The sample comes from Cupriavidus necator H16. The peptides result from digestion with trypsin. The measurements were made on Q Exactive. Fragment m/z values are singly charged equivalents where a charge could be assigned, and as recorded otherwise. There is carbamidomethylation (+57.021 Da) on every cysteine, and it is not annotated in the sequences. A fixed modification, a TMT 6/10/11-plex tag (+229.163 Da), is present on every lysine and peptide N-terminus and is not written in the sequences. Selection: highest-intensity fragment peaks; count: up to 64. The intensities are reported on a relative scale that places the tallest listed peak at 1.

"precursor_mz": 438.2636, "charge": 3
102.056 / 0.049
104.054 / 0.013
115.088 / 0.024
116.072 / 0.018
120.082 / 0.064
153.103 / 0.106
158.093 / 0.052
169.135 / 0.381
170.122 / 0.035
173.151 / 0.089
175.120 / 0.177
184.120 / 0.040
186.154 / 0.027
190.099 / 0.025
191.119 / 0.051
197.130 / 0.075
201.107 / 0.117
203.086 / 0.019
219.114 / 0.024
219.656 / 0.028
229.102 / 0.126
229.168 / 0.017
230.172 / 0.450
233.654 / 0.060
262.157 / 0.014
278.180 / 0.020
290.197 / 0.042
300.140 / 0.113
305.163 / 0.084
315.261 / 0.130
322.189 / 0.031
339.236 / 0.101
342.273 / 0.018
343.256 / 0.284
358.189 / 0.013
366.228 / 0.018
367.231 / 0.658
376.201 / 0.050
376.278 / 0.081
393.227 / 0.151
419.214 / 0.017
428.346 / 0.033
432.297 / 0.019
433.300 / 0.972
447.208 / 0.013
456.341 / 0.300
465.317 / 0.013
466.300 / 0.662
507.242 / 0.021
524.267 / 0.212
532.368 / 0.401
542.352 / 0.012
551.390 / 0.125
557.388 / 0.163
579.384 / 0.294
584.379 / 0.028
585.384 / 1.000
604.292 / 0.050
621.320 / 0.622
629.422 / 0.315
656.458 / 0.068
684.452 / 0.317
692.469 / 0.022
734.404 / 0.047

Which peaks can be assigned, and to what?
- y1, 175.120
- y2, 322.189
- y3, 393.227
- y4, 524.267
- y5, 621.320
- y6, 734.404
- b1, 367.231
- b1(2+), 184.120
- b2, 466.300
- b2(2+), 233.654
- b3, 579.384
- b3(2+), 290.197
- b4, 692.469
- y1-NH3, 158.093
- y2-NH3, 305.163
- y3-NH3, 376.201
- y4-NH3, 507.242
- y5-NH3, 604.292
- a1, 339.236
- a3, 551.390
- internal-PMA, 300.140
- internal-PMAF, 447.208
- immonium M, 104.054
- immonium F, 120.082
- cleaved tag, 230.172

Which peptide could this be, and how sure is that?
* HVLLPMAFR, probability 0.99

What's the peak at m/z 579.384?
m/z 579.384 = b3; the first 3 residues (HVL), charge 1+.

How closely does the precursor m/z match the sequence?
+0.1 ppm, based on a calculated m/z of 438.2636.